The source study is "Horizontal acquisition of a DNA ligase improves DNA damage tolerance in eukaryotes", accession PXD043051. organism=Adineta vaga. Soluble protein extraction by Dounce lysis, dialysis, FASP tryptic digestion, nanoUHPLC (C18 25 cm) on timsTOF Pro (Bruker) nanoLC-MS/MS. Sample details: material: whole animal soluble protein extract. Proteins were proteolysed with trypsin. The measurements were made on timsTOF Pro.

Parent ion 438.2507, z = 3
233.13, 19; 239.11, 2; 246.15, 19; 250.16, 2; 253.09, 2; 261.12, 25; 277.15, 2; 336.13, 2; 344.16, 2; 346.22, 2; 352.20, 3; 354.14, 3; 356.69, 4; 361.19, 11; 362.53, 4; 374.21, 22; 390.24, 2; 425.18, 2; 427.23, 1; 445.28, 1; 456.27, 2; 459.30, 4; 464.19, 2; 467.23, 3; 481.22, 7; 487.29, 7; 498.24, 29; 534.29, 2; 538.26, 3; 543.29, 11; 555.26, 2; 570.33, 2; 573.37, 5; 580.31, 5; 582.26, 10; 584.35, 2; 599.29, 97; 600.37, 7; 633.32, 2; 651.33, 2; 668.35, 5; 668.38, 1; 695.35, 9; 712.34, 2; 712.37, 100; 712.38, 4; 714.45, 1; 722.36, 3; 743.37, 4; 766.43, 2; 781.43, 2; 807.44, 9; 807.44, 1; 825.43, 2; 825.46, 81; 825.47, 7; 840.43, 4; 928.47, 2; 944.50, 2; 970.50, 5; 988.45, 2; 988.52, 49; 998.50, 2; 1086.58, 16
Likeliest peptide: KVPYIITHDAR
P(correct): 35%
Alternatives: KVPYILTHDAR, probability 30%; KVPYLLTHDAR, probability 30%
These differ only by I and L, which have the same mass.
Precursor neutral mass: 1311.730 Da
Ions assigned (first sequence): 233.13 -> internal PY-CO | 239.11 -> internal TH | 246.15 -> y2+ | 253.09 -> internal HD | 261.12 -> internal PY | 277.15 -> internal YI | 336.13 -> internal THD-H2O | 344.16 -> y3-NH3+ | 352.20 -> internal ITH | 354.14 -> internal THD | 356.69 -> y6++ | 361.19 -> y3+ | 362.53 -> y9+++ | 374.21 -> internal PYI | 390.24 -> internal YII | 425.18 -> internal THDA | 467.23 -> internal ITHD | 481.22 -> y4-NH3+ | 487.29 -> internal PYII | 498.24 -> y4+ | 534.29 -> y9-H2O++ | 543.29 -> y9++ | 582.26 -> y5-NH3+ | 584.35 -> b5-NH3+ | 599.29 -> y5+ | 695.35 -> y6-NH3+ | 712.37 -> y6+ | 714.45 -> b6+ | 807.44 -> y7-H2O+ | 825.46 -> y7+ | 970.50 -> y8-H2O+ | 988.52 -> y8+